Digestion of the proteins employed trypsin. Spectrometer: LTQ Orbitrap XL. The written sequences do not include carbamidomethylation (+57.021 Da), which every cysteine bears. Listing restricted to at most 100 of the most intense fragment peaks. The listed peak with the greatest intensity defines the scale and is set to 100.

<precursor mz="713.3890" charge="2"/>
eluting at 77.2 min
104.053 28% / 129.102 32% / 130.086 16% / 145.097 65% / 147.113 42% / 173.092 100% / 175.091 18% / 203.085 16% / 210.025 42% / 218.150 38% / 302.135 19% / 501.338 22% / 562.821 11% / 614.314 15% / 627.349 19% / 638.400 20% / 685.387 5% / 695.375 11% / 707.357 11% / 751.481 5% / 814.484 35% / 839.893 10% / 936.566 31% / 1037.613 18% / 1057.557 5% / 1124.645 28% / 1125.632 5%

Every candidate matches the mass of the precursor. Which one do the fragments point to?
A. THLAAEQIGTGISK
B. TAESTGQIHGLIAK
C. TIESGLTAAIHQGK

Candidate B. Matched b and y ions per candidate: 1 for A, 12 for B and 1 for C.

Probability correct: 99%
Matched peaks:
mz,ion
129.102,y1-H2O
130.086,y1-NH3
145.097,a2
147.113,y1
173.092,b2
218.150,y2
302.135,b3
501.338,y5
562.821,y11²⁺
627.349,y12²⁺
638.400,y6
751.481,y7
936.566,y9
1037.613,y10
1124.645,y11